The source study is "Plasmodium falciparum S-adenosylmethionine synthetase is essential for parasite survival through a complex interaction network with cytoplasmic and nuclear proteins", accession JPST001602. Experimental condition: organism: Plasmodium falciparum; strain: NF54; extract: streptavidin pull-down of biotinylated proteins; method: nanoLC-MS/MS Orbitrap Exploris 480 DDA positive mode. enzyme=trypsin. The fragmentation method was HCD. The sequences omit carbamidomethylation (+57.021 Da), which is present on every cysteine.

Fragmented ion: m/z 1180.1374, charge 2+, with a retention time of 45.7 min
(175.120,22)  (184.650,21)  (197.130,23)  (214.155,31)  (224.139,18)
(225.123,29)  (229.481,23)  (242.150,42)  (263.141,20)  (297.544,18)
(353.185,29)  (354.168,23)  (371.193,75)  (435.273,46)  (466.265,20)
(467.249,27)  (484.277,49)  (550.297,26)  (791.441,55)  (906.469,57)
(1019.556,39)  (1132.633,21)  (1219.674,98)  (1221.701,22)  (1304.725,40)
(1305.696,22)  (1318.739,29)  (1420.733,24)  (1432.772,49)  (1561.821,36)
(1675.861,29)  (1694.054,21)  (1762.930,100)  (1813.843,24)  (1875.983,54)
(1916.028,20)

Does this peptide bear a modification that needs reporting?
No reportable modification.

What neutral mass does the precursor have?
The value is 2358.260 Da, the product of (m/z − 1.00728) and 2.

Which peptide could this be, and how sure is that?
QLEILSNENVSLIDQIDFLR
P(correct): 99%

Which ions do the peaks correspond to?
y1 = 175.120, a2 = 214.155, b2-H2O = 224.139, b2-NH3 = 225.123, b2 = 242.150, b3-H2O = 353.185, b3-NH3 = 354.168, b3 = 371.193, y3 = 435.273, b4-H2O = 466.265, b4-NH3 = 467.249, b4 = 484.277, y4 = 550.297, y6 = 791.441, y7 = 906.469, y8 = 1019.556, y9 = 1132.633, y10 = 1219.674, y11 = 1318.739, y12 = 1432.772, y13 = 1561.821, y14 = 1675.861, y15 = 1762.930, y16 = 1875.983

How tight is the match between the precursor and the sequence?
The theoretical value, m/z 1180.1288, yields a relative error of +7.3 ppm.